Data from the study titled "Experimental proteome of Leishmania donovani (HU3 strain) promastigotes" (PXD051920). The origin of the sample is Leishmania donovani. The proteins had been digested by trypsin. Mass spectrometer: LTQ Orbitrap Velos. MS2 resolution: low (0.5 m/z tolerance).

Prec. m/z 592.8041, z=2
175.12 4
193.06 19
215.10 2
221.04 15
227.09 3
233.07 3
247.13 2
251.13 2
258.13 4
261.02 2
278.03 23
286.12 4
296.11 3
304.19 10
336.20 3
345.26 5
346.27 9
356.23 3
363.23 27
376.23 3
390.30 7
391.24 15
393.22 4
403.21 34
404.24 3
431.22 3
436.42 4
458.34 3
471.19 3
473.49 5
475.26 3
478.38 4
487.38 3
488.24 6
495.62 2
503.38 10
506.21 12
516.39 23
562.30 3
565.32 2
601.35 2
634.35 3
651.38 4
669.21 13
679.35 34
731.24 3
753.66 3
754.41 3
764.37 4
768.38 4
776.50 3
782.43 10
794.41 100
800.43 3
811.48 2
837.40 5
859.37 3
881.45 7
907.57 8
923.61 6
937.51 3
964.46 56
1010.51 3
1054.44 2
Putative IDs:
#1 GYGIDYIVER	99%
Mods: none | Theoretical neutral mass: 1183.5873 Da | Intensity explained: 74% | Cleavages seen: 8 of 9 | Order not fixed by the main ion series: G1-Y2
Annotation: 175.12 is y1+; 304.19 is y2+; 403.21 is y3+; 516.39 is y4+; 679.35 is y5+; 794.41 is y6+; 907.57 is y7+; 964.46 is y8+; 221.04 is b2+; 278.03 is b3+; 391.24 is b4+; 506.21 is b5+; 669.21 is b6+; 782.43 is b7+; 881.45 is b8+; 1010.51 is b9+; 286.12 is y2-H2O+; 488.24 is b5-H2O+; 764.37 is b7-H2O+; 193.06 is a2+; 363.23 is a4+; 754.41 is a7+; 404.24 is y3+ 13C